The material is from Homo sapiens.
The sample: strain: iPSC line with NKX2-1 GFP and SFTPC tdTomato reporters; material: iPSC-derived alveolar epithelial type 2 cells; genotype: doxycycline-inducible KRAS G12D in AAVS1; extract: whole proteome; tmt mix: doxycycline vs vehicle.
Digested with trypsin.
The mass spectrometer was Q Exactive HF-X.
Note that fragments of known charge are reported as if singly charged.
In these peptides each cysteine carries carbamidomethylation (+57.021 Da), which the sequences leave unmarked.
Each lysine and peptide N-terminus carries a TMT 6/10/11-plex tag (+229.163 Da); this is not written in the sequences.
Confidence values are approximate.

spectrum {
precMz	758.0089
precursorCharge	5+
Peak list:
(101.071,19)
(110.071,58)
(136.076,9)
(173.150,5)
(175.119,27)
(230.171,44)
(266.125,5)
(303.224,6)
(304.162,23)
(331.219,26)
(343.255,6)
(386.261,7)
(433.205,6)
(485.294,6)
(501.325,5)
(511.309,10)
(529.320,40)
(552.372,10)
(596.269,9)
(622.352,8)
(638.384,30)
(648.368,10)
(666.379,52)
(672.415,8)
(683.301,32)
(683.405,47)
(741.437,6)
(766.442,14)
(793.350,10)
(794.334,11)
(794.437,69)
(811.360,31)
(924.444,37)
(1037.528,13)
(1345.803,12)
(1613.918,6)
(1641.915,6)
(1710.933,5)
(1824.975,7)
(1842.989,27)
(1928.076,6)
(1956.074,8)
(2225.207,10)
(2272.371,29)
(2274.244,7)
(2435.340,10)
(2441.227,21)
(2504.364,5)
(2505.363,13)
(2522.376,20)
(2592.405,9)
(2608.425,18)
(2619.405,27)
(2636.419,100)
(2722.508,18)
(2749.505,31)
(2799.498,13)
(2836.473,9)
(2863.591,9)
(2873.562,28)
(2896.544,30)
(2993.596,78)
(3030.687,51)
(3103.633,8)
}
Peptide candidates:
1. TPTHQPPKPGSPGRPACPLSNLLLQSYEER [99%]
Formula: C161[13C]8H271N45[15N]2O49S | Theoretical neutral mass: 3785.0089 Da | Matched intensity: 67% | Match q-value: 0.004 | Observed mass: 3785.008 Da | Order not shown by the fragments: P2-T3, P6-K8, P9-C17, P18-L19
Assignments: 2636.419: b21; 794.437: b5; 110.071: immonium H; 666.379: b4; 230.171: whole tag; 529.320: b3; 924.444: y7; 683.301: y5; 811.360: y6; 2749.505: b22; 638.384: a4; 175.119: y1; 2619.405: b21-NH3; 331.219: b1; 304.162: y2; 2441.227: y22; 2522.376: b20; 101.071: immonium Q; 2608.425: a21; 766.442: a5; 2505.363: b20-NH3; 1037.528: y8; 1345.803: b8; 794.334: y6-NH3; 648.368: b4-H2O; 2435.340: b19; 552.372: internal-PPK; 2225.207: b17; 511.309: b3-H2O; 793.350: y6-H2O; 136.076: immonium Y; 596.269: y4; 3103.633: y26-NH3; 303.224: a1; 433.205: y3; 741.437: b10-H2O^2+; 266.125: internal-HQ; 501.325: a3; 2504.364: b20-H2O